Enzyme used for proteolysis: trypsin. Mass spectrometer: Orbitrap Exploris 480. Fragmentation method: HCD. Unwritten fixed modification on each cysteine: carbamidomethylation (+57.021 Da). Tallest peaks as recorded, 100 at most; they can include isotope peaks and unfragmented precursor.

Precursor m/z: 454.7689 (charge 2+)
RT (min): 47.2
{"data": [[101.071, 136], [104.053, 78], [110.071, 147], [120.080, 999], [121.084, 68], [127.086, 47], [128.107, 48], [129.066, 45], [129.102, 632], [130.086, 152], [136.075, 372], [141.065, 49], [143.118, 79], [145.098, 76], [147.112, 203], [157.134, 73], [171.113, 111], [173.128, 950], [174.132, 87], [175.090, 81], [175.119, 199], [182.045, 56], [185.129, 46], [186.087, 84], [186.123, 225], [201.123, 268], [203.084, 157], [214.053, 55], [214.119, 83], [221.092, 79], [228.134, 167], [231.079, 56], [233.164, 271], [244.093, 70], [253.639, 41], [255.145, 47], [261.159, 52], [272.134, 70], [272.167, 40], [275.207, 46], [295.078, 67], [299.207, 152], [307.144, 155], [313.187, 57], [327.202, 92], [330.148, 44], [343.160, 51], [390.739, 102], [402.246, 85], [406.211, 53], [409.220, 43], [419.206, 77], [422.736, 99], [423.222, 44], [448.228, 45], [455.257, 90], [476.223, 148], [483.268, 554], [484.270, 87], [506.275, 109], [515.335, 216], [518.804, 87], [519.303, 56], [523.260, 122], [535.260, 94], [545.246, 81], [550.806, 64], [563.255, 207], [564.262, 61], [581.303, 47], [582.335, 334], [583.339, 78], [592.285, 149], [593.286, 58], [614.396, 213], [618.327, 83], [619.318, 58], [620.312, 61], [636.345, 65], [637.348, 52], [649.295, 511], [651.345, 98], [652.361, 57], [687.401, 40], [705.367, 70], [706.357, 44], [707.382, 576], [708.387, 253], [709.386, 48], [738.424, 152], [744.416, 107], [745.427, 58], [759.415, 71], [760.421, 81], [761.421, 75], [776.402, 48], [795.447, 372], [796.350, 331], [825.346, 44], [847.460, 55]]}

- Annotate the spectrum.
  483.268 -> y4, 795.447 -> y8, 582.335 -> y5, 175.119 -> y1, 228.134 -> b3, 299.207 -> a4, 738.424 -> y7, 171.113 -> b2, 327.202 -> b4, 484.270 -> y4 13C, 143.118 -> a2, 583.339 -> y5 13C, 255.145 -> y2-NH3

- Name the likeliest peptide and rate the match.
  LGGVVPNPR
Match confidence: 99%
Alternative assignments: none in contention
Probably co-isolated: RDFGSFDNFKK/3 at m/z 454.22, with 147.112 -> y1, 272.134 -> b2, 275.207 -> y2, 419.206 -> b3, 476.223 -> b4, 563.255 -> b5, 651.345 -> y5, 825.346 -> b7